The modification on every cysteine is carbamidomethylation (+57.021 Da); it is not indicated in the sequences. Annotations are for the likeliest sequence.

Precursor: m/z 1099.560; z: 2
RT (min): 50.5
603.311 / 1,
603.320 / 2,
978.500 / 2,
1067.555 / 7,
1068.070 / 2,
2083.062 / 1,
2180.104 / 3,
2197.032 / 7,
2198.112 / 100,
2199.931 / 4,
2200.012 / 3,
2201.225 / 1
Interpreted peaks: 603.320: b5; 1067.555: precursor-CH4SO++; 2083.062: y18; 2198.112: precursor
Match: DKVIM(+15.99)PTEAM(+15.99)VLNTFESIK (confidence 60%) / other (confidence 40%)

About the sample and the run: Sample species: Chryseobacterium nematophagum. Conditions of this sample: material: culture supernatant (secreted proteins); time: overnight culture; extract: TCA precipitation. The digest was prepared with trypsin. Recorded on timsTOF HT.